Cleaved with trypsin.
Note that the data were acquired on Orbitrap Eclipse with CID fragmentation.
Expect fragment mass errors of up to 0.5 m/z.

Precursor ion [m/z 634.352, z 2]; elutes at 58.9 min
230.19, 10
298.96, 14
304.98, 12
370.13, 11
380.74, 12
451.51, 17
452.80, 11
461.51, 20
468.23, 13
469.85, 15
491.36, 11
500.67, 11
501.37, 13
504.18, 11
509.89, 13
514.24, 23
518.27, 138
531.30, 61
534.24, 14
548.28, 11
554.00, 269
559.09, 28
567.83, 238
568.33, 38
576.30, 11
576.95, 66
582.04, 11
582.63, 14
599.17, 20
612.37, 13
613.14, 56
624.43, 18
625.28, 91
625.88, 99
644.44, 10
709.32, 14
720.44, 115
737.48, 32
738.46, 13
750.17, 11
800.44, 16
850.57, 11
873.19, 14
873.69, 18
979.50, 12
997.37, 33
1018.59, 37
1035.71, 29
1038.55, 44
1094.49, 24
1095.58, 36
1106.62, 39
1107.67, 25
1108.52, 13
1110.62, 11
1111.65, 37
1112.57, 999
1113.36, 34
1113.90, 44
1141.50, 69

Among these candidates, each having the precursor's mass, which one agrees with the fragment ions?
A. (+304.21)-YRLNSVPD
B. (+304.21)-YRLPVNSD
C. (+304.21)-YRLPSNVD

(+304.21)-YRLPSNVD, candidate C. b and y ions matched in the spectrum: 8 for A, 7 for B and 10 for C.

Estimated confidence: 0.99
Matched peaks:
461.51	b5(2+)
514.24	y5-17
518.27	b6(2+)
531.30	y5
567.83	b7(2+)
625.28	p-18(2+)
720.44	b3-17
737.48	b3
738.46	b3 M+1
1018.59	b6-17
1035.71	b6
1106.62	a7